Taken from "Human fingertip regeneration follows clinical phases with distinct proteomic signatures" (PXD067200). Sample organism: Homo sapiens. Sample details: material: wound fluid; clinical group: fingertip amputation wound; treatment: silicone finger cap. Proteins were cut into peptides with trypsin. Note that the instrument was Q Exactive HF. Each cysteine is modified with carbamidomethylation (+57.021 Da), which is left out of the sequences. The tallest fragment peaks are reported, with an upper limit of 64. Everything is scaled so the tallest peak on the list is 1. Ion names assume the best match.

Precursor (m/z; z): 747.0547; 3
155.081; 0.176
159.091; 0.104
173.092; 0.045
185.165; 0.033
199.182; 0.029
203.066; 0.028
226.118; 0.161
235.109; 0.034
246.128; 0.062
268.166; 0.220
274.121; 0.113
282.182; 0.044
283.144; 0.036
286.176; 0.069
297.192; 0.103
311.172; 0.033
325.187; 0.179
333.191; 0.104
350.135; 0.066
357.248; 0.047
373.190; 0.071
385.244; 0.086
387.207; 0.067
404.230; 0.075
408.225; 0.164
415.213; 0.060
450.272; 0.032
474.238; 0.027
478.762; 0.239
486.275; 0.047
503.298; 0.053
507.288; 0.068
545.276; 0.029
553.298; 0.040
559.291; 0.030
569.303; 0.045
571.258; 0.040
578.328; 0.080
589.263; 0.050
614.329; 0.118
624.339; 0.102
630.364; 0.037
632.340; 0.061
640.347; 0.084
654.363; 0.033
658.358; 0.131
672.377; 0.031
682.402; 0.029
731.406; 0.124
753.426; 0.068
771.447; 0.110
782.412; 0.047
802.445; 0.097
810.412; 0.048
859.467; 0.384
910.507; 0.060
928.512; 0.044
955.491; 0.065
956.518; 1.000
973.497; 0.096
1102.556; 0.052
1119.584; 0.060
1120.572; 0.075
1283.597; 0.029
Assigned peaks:
155.08 b(2)-H2O+
159.09 immonium W
173.09 b(2)+
203.07 int(SD)
226.12 int(PGA)
246.13 int(CL-CO)
268.17 b(3)-H2O+
274.12 int(CL)
286.18 b(3)+
325.19 int(PGAV)
333.19 y(2)+
350.14 int(SDF)
357.25 a(4)+
373.19 int(LVC)
385.24 b(4)+
387.21 y(3)-NH3+
404.23 y(3)+
474.24 int(TLVC)
478.76 y(9)++
486.28 y(4)-NH3+
503.30 y(4)+
545.28 b(5)+
553.30 int(PGAVT[Formyl]V)
614.33 y(5)-H2O+
630.36 a(6)+
632.34 y(5)+
640.35 b(6)-H2O+
658.36 b(6)+
731.41 y(6)+
753.43 b(7)-H2O+
771.45 b(7)+
802.45 y(7)+
859.47 y(8)+
955.49 b(9)-H2O+
956.52 y(9)+
973.50 b(9)+
1102.56 b(10)-H2O+
1119.58 y(10)+
1120.57 b(10)+
Potential peptides:
* ATLVCLISDFYPGAVT[Formyl]VAWK - 0.90
Formula: C105H159N23O29S; Calculated monoisotopic mass: 2238.1395 Da; Bond coverage: 16 of 19; Order taken from the database: A1-T2, S8-D9, W19-K20